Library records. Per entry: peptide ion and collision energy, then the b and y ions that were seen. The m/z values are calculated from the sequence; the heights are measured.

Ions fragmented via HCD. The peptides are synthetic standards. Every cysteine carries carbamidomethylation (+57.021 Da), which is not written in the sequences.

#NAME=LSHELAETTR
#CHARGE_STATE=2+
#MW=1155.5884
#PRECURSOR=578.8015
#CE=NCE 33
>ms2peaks
- (175.119,10) [y1]
- (201.123,3) [b2]
- (276.167,2) [y2]
- (338.182,22) [b3]
- (377.214,13) [y3]
- (467.225,22) [b4]
- (478.743,100) [y8++]
- (506.257,14) [y4]
- (522.259,39) [y9++]
- (577.294,42) [y5]
- (580.309,4) [b5]
- (651.346,3) [b6]
- (690.378,78) [y6]
- (819.421,96) [y7]
- (956.480,14) [y8]
- (1043.512,6) [y9]

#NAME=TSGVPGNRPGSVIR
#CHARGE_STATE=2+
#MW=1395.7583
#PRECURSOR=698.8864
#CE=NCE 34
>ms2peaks
- (175.119,100) [y1]
- (189.087,15) [b2]
- (246.108,64) [b3]
- (288.203,7) [y2]
- (345.177,18) [b4]
- (387.271,4) [y3]
- (526.802,42) [y10++]
- (576.336,8) [y11++]
- (604.847,10) [y12++]
- (628.378,51) [y6]
- (648.363,8) [y13++]
- (769.395,18) [b8]
- (955.543,4) [y9]
- (1052.596,20) [y10]
- (1109.570,9) [b12]
- (1222.654,43) [b13]

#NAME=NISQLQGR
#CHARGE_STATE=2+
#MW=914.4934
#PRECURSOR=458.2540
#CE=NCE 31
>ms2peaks
- (175.119,24) [y1]
- (228.134,2) [b2]
- (301.174,4) [y5++]
- (315.166,17) [b3]
- (360.199,69) [y3]
- (443.225,10) [b4]
- (473.283,100) [y4]
- (556.309,7) [b5]
- (601.342,65) [y5]
- (684.367,5) [b6]
- (801.458,26) [y7]